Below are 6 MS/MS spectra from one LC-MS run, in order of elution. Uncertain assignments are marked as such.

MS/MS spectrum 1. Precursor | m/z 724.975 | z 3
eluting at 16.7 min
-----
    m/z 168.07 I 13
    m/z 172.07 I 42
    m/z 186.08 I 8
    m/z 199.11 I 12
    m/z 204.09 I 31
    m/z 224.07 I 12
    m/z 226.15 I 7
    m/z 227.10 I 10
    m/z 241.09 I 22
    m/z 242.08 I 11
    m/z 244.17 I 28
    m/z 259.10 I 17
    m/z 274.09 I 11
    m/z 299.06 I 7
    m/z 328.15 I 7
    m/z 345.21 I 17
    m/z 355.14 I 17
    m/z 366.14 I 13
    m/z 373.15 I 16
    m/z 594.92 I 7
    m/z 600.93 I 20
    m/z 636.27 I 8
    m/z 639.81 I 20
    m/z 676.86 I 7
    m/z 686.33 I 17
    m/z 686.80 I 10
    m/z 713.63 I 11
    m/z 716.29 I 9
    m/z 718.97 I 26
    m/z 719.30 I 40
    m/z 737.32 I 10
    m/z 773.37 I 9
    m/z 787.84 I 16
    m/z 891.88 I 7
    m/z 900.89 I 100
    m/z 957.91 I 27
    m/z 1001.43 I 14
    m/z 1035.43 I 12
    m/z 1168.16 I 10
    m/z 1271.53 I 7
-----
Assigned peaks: 172.07 [b(2)] | 199.11 [int TP] | 226.15 [y(2)-H2O] | 227.10 [int PE] | 241.09 [b(3)-H2O] | 242.08 [b(3)-NH3] | 244.17 [y(2)] | 259.10 [b(3)] | 328.15 [int PET] | 345.21 [y(3)] | 355.14 [b(4)-H2O] | 373.15 [b(4)] | 636.27 [y(12)++] | 686.33 [y(6)] | 686.80 [y(13)++] | 718.97 [precursor-H2O+++] | 719.30 [precursor-NH3+++] | 737.32 [y(14)++] | 773.37 [y(7)] | 787.84 [y(15)++] | 891.88 [y(17)-H2O++] | 900.89 [y(17)++] | 957.91 [y(18)++] | 1001.43 [y(19)++] | 1271.53 [y(12)]
Proposed peptides:
1. NGSNPETTTSGGC[+57.0215]HSPEDTPK	secure

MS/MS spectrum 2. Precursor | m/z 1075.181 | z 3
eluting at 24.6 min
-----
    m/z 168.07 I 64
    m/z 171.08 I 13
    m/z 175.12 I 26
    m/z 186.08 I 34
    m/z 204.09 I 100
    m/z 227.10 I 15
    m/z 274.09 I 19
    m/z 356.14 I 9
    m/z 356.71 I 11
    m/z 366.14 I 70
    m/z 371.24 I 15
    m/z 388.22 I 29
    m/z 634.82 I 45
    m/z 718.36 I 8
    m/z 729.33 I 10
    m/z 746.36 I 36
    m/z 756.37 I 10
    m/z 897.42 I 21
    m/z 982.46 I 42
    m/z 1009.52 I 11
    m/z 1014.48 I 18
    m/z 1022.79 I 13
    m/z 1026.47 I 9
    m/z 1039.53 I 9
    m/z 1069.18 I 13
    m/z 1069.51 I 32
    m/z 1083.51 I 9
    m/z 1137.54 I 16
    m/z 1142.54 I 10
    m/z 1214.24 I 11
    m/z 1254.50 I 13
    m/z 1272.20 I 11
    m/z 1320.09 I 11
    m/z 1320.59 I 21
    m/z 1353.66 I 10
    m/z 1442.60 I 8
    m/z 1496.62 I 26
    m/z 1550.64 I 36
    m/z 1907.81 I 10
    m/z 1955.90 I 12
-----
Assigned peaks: 175.12 [y(1)] | 356.71 [y(6)++] | 371.24 [y(3)] | 634.82 [y(12)++] | 718.36 [a(6)] | 729.33 [b(6)-NH3] | 746.36 [b(6)] | 756.37 [y(15)++] | 1009.52 [y(10)-NH3] | 1039.53 [b(9)] | 1069.18 [precursor-H2O+++] | 1069.51 [precursor-NH3+++] | 1142.54 [y(22)++] | 1320.59 [b(25)++] | 1353.66 [b(12)] | 1955.90 [b(18)]
Proposed peptides:
1. RPQYSNPPVQGEVMEGADNQGAGEQGRPVR	probable

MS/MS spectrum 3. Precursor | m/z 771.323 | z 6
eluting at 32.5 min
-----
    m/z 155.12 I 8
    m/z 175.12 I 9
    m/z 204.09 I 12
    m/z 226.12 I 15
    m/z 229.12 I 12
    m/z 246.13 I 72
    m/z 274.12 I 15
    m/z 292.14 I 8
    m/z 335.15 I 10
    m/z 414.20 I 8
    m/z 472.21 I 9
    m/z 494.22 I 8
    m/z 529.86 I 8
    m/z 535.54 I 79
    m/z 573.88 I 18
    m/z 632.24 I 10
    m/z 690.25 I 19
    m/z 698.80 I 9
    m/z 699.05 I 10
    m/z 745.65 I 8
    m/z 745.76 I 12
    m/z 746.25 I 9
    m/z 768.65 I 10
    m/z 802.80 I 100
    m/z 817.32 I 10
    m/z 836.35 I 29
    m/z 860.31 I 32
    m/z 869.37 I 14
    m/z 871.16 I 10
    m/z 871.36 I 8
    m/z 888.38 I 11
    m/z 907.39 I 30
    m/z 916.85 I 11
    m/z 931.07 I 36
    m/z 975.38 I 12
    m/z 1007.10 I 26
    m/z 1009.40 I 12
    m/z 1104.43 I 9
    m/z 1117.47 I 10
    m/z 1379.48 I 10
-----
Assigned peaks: 175.12 [y(1)] | 226.12 [int PQ] | 229.12 [int DL] | 246.13 [a(2)] | 274.12 [b(2)] | 292.14 [int PGH] | 335.15 [y(2)] | 472.21 [y(3)] | 535.54 [y(13)+++] | 573.88 [y(14)+++] | 632.24 [y(4)] | 690.25 [y(11)++] | 745.76 [y(12)-NH3++] | 802.80 [y(13)++] | 817.32 [y(6)] | 836.35 [b(21)+++] | 860.31 [y(14)++] | 869.37 [b(22)+++] | 888.38 [b(23)+++] | 907.39 [b(24)+++] | 916.85 [y(15)++] | 931.07 [b(25)+++] | 975.38 [y(8)] | 1007.10 [b(27)+++] | 1009.40 [y(18)++] | 1104.43 [y(9)] | 1379.48 [y(11)]
Proposed peptides:
1. C[+57.0215]LPGHWGLSHDLLGC[+57.0215]RPC[+57.0215]DC[+57.0215]DVGGALDPQC[+57.0215]DEGTGQC[+57.0215]HC[+57.0215]R	probable

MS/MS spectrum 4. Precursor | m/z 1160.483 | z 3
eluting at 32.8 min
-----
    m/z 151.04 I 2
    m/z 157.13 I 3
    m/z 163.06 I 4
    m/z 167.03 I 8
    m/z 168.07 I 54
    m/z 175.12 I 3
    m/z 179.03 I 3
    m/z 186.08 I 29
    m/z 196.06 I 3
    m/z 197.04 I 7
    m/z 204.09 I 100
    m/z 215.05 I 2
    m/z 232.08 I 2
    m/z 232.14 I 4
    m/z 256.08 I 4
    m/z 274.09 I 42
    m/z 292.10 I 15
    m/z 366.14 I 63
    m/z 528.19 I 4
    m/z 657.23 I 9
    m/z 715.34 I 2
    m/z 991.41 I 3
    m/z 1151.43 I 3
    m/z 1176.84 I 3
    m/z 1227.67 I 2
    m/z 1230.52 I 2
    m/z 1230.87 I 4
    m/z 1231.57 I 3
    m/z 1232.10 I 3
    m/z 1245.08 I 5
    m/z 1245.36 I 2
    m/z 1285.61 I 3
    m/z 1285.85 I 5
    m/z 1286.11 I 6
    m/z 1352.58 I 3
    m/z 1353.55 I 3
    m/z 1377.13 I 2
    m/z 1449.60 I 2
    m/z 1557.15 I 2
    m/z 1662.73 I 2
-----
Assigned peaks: 157.13 [a(2)] | 175.12 [y(1)] | 232.14 [y(2)] | 715.34 [y(7)-CH4SO] | 991.41 [y(9)]
Proposed peptides:
1. ALSC[+57.0215]QTLAAGYYHTEC[+57.0215]VSGC[+57.0215]VC[+57.0215]PDGLM[+15.9949]DDGR	uncertain

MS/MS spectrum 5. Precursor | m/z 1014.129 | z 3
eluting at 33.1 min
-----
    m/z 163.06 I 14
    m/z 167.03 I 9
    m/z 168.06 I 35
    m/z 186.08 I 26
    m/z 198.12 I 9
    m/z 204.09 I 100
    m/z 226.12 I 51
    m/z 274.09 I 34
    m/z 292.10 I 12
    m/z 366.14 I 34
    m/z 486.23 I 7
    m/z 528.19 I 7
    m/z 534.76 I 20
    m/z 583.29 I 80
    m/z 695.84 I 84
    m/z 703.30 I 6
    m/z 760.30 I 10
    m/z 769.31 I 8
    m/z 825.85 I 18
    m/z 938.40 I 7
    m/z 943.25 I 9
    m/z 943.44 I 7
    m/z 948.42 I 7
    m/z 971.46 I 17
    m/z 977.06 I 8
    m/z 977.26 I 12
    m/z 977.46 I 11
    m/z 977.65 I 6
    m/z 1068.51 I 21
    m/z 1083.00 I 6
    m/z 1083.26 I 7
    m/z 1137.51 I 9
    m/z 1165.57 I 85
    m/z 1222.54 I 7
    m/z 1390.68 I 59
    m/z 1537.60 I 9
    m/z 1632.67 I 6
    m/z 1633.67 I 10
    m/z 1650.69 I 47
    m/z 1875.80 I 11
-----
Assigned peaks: 198.12 [int PQ-CO] | 226.12 [int PQ] | 486.23 [y(9)++] | 534.76 [y(10)++] | 583.29 [y(11)++] | 695.84 [y(13)++] | 703.30 [b(7)] | 971.46 [y(9)] | 1068.51 [y(10)] | 1165.57 [y(11)] | 1390.68 [y(13)] | 1537.60 [b(18)] | 1632.67 [b(19)-H2O] | 1633.67 [b(19)-NH3] | 1650.69 [b(19)] | 1875.80 [b(21)]
Proposed peptides:
1. QNSSSAQGSSSNSGGGSGIPQPPPGMSFYAAK	uncertain

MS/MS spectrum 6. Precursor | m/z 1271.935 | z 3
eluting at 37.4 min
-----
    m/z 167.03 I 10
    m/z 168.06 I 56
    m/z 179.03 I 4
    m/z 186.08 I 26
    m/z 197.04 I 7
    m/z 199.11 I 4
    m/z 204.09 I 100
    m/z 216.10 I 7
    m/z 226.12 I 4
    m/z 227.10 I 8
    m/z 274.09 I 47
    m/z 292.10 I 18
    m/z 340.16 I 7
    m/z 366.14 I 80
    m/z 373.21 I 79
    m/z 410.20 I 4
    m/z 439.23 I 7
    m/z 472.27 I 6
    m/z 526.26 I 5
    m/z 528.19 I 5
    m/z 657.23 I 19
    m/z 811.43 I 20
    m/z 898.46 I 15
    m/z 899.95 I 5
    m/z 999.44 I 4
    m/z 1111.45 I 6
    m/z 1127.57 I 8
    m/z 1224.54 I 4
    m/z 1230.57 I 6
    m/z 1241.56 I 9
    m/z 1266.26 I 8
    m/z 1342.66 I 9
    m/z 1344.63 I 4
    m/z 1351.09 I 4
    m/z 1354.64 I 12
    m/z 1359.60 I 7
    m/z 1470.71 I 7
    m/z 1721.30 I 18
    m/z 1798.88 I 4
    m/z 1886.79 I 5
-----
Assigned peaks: 340.16 [int PQN] | 373.21 [y(3)] | 410.20 [b(4)-NH3] | 439.23 [int PQNV] | 472.27 [y(4)] | 811.43 [y(7)] | 898.46 [y(8)] | 899.95 [y(16)++] | 999.44 [b(9)] | 1111.45 [b(10)-NH3] | 1127.57 [y(10)] | 1224.54 [b(11)-NH3] | 1230.57 [y(23)++] | 1241.56 [b(11)] | 1266.26 [precursor-NH3+++] | 1342.66 [y(12)] | 1354.64 [b(12)] | 1470.71 [y(13)] | 1798.88 [y(16)]
Proposed peptides:
1. QQGLEDAEQELLSDDASSVSQIQSQTQSPQNVPEK	probable

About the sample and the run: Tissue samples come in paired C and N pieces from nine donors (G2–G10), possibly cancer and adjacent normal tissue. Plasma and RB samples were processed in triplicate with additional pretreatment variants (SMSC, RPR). Digestion: trypsin. The technique used to fragment the peptides was HCD.